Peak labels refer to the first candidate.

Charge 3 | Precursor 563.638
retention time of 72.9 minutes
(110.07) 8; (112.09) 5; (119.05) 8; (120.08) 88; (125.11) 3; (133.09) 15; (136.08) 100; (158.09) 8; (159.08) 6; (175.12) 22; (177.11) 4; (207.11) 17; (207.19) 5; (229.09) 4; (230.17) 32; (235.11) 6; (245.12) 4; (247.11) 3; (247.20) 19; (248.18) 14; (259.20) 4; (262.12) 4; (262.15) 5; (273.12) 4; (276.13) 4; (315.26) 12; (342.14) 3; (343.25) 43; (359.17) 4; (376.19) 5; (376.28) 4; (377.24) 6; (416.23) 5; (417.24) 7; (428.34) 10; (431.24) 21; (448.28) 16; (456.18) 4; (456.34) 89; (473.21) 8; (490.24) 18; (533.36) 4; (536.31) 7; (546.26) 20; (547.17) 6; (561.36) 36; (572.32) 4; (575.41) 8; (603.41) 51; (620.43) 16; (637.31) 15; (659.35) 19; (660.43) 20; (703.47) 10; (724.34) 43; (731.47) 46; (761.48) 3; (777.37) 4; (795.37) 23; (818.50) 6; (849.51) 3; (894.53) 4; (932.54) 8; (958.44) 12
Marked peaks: y1 175.12, y2 262.15, y3 376.19, y4 490.24, y5 637.31, y6 724.34, y7 795.37, y8 958.44, b1 343.25, b2 456.34, b3 603.41, b4 731.47, b5 894.53, y1-NH3 158.09, y2-NH3 245.12, y3-NH3 359.17, y4-NH3 473.21, y7-H2O 777.37, a1 315.26, a2 428.34, a3 575.41, a4 703.47, int AS 159.08, int YA-CO 207.11, int NN 229.09, int YA 235.11, int FN 262.12, int FQ 276.13, imm(R-NH3) 112.09, imm(F) 120.08, imm(Y) 136.08, tag ion 230.17
Peptide matches:
1. (tmt)-LIFQYASFNNSR - 99%
Theoretical neutral mass: 1687.8885 Da
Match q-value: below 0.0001
Order not shown by the fragments: none

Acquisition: Organism of origin: Synechococcus elongatus PCC 7942 = FACHB-805. Recorded for this sample: strain: PCC 7942; method: TMT labelling, nanoLC-MS/MS Q Exactive HF-X, HCD DDA; mixed conditions: uninduced, 2 h induced, 4 h induced degron system (3 replicates each). Proteins were cut into peptides with trypsin.